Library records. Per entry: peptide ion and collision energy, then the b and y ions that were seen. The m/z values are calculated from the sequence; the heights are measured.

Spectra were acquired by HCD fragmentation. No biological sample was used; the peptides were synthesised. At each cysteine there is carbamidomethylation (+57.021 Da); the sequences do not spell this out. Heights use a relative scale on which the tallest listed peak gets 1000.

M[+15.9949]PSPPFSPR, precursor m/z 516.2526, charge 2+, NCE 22
245.0954;767 [b(2)], 272.1717;135 [y(2)], 302.1661;27 [y(5)^2], 332.1275;404 [b(3)], 350.6925;249 [y(6)^2], 359.2037;167 [y(3)], 394.2085;312 [y(7)^2], 429.1802;24 [b(4)],
442.7349;101 [y(8)^2], 506.2722;59 [y(4)], 603.3250;283 [y(5)], 673.3014;11 [b(6)], 700.3777;1000 [y(6)], 760.3334;24 [b(7)], 787.4097;346 [y(7)], 884.4625;139 [y(8)]

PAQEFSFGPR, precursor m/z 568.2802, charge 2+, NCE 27
169.0972;484 [b(2)], 175.1190;18 [y(1)], 272.1717;49 [y(2)], 297.1557;398 [b(3)], 329.1932;205 [y(3)], 355.6847;25 [y(6)^2], 426.1983;237 [b(4)], 476.2616;143 [y(4)],
484.2352;158 [y(8)^2], 519.7538;47 [y(9)^2], 563.2936;385 [y(5)], 573.2667;83 [b(5)], 660.2988;29 [b(6)], 710.3621;592 [y(6)], 807.3672;14 [b(7)], 839.4046;754 [y(7)],
864.3887;6 [b(8)], 967.4632;1000 [y(8)], 1038.5004;732 [y(9)]

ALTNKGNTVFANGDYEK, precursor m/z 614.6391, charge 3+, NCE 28
147.1128;233 [y(1)], 185.1284;239 [b(2)], 400.7167;97 [b(8)^2], 439.2187;73 [y(3)], 472.2114;85 [y(8)^2], 611.2672;127 [y(5)], 616.3251;65 [b(12)^2], 725.3101;292 [y(6)],
778.8706;167 [y(14)^2], 796.3472;403 [y(7)], 800.4261;465 [b(8)], 829.3945;407 [y(15)^2], 899.4945;124 [b(9)], 943.4156;1000 [y(8)], 1042.4840;73 [y(9)]

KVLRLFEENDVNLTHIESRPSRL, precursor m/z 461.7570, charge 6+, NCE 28
132.1019;105 [y(1)], 228.1707;15 [b(2)], 341.2547;8 [b(3)], 358.2141;217 [y(6)^2], 365.5403;153 [y(9)^3], 375.2350;15 [y(3)], 379.2578;71 [b(6)^2], 399.2229;213 [y(10)^3],
415.5593;64 [b(10)^3], 422.7354;62 [y(7)^2], 436.9176;185 [y(11)^3], 443.7791;129 [b(7)^2], 472.2878;36 [y(4)], 474.9319;1000 [y(12)^3], 479.2774;168 [y(8)^2], 497.3558;15 [b(4)],
507.9547;134 [y(13)^3], 508.3004;295 [b(8)^2], 546.2971;57 [y(14)^3], 547.8069;330 [y(9)^2], 565.3218;222 [b(9)^2], 584.3113;16 [y(15)^3], 598.3307;653 [y(10)^2], 622.8353;808 [b(10)^2],
654.8727;80 [y(11)^2], 672.3695;21 [b(11)^2], 711.8942;81 [y(12)^2], 757.5083;18 [b(6)], 886.5509;30 [b(7)], 1015.5935;16 [b(8)]

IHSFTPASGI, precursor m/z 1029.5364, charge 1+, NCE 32
251.1503;1000 [b(2)], 276.1554;82 [y(3)], 338.1823;565 [b(3)], 444.2453;705 [y(5)], 485.2507;96 [b(4)], 545.2930;169 [y(6)], 586.2984;306 [b(5)], 898.4418;89 [b(9)],
916.4523;164 [y(9)]

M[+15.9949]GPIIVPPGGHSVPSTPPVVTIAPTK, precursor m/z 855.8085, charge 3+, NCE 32
147.1128;49 [y(1)], 205.0641;116 [b(2)], 248.1605;46 [y(2)], 302.1169;116 [b(3)], 345.2133;470 [y(3)], 415.2010;387 [b(4)], 416.2504;257 [y(4)], 511.8159;158 [y(10)^2],
528.2850;239 [b(5)], 580.3000;31 [b(12)^2], 627.3535;177 [b(6)], 630.3821;96 [y(6)], 729.4505;87 [y(7)], 844.4725;47 [y(17)^2], 921.5096;34 [y(19)^2], 925.5717;46 [y(9)],
970.0360;1000 [y(20)^2], 1019.5702;111 [y(21)^2], 1022.6245;258 [y(10)], 1123.6721;27 [y(11)], 1307.7570;506 [y(13)], 1493.8574;55 [y(15)], 1842.0120;41 [y(19)]

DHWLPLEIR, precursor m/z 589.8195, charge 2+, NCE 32
175.1190;73 [y(1)], 253.0931;1000 [b(2)], 288.2030;197 [y(2)], 314.1949;9 [y(5)^2], 325.1583;3 [b(5)^2], 417.2456;12 [y(3)], 439.1725;533 [b(3)], 530.3297;16 [y(4)],
532.3060;76 [y(8)^2], 552.2565;98 [b(4)], 627.3824;692 [y(5)], 740.4665;405 [y(6)], 762.3933;13 [b(6)], 891.4359;12 [b(7)], 926.5458;534 [y(7)]

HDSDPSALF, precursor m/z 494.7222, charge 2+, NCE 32
166.0863;1000 [y(1)], 253.0931;90 [b(2)], 279.1703;226 [y(2)], 455.1521;304 [b(4)], 552.2049;39 [b(5)], 639.2369;115 [b(6)], 710.2740;737 [b(7)], 823.3581;179 [b(8)]

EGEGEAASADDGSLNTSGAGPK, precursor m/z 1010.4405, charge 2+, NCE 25
187.0713;198 [b(2)], 244.1656;90 [y(2)], 301.1870;234 [y(3)], 316.1139;134 [b(3)], 372.2242;72 [y(4)], 373.1354;91 [b(4)], 429.2456;174 [y(5)], 502.1780;203 [b(5)],
516.2776;201 [y(6)], 573.2151;234 [b(6)], 617.3253;177 [y(7)], 644.2522;383 [b(7)], 688.8181;20 [y(15)^2], 724.3366;16 [y(16)^2], 759.8552;48 [y(17)^2], 802.3214;103 [b(9)],
824.3765;36 [y(18)^2], 844.4523;179 [y(9)], 852.8872;111 [y(19)^2], 917.3483;110 [b(10)], 931.4843;129 [y(10)], 945.9193;28 [y(21)^2], 988.5058;386 [y(11)], 1032.3752;89 [b(11)],
1089.3967;27 [b(12)], 1103.5327;276 [y(12)], 1176.4287;25 [b(13)], 1218.5597;577 [y(13)], 1289.5968;592 [y(14)], 1376.6288;1000 [y(15)], 1403.5557;28 [b(15)], 1447.6659;535 [y(16)],
1518.7030;286 [y(17)], 1647.7456;17 [y(18)]

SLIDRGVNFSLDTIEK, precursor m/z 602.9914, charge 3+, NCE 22
147.1128;6 [y(1)], 201.1234;196 [b(2)], 314.2074;13 [b(3)], 359.7027;10 [y(6)^2], 371.2163;22 [b(7)^2], 403.2187;9 [y(7)^2], 428.2378;53 [b(8)^2], 476.7529;34 [y(8)^2],
490.2871;9 [y(4)], 501.7720;80 [b(9)^2], 533.7744;30 [y(9)^2], 545.2880;53 [b(10)^2], 601.8300;10 [b(11)^2], 605.3141;97 [y(5)], 642.3569;8 [b(6)], 689.8699;10 [y(12)^2],
718.3981;116 [y(6)], 741.4254;64 [b(7)], 747.3834;211 [y(13)^2], 803.9254;1000 [y(14)^2], 805.4302;176 [y(7)], 830.9307;10 [b(15)^2], 855.4683;82 [b(8)], 952.4986;62 [y(8)],
1002.5367;9 [b(9)], 1066.5415;38 [y(9)]

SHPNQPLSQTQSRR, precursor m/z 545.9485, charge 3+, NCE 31
175.1190;10 [y(1)], 225.0982;289 [b(2)], 322.1510;2 [b(3)], 331.1562;4 [b(6)^2], 536.7965;34 [y(9)^2], 564.2525;6 [b(5)], 600.8258;19 [y(10)^2], 657.8473;38 [y(11)^2],
706.3737;1000 [y(12)^2], 1072.5858;4 [y(9)]

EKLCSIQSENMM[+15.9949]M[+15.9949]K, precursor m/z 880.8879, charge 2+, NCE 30
258.1448;397 [b(2)], 294.1482;434 [y(2)], 371.2289;1000 [b(3)], 441.1836;164 [y(3)], 531.2595;331 [b(4)], 572.2241;138 [y(4)], 686.2670;250 [y(5)], 731.3756;171 [b(6)],
815.3096;111 [y(6)], 816.3666;188 [y(13)^2], 859.4342;120 [b(7)], 902.3416;876 [y(7)], 1030.4003;643 [y(8)], 1075.5088;117 [b(9)], 1143.4843;210 [y(9)], 1230.5164;500 [y(10)],
1390.5470;662 [y(11)], 1503.6310;141 [y(12)]